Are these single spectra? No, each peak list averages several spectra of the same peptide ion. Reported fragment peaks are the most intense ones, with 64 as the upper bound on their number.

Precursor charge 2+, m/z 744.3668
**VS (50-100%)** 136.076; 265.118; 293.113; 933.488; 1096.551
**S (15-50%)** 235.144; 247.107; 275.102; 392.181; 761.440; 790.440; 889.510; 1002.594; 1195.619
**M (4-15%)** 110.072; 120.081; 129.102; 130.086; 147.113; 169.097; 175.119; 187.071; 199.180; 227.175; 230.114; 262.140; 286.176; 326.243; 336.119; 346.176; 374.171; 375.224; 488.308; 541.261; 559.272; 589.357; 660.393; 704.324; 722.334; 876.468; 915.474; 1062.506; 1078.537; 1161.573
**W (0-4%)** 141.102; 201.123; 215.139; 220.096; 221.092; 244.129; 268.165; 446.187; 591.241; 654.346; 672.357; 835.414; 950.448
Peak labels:
y1-H2O 129.102
y1-NH3 130.086
imm. Y 136.076
y1 147.113
internal LL-CO 199.180
internal TL 215.139
internal YG 221.092
internal LL 227.175
y2-H2O 244.129
y2 262.140
a2 265.118
internal ATL-H2O 268.165
b2-H2O 275.102
internal ATL 286.176
b2 293.113
internal YGD 336.119
b3-H2O 374.171
y3 375.224
b3 392.181
y4 488.308
y5 589.357
y6 660.393
y7 761.440
y8 876.468
y9-H2O 915.474
y9 933.488
y10-H2O 1078.537
y10 1096.551
y11 1195.619
Call: EYVYGDTATLLDK
Confidence: high, 99%
Mods: none; Molecular formula: C67H102N14O24; Intensity explained: 72%; Bond coverage: 11 of 12; Protein's organism: Escherichia coli; Order not fixed by the main ion series: E1-Y2

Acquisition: Source species: Escherichia coli. The spectra were recorded with HCD fragmentation.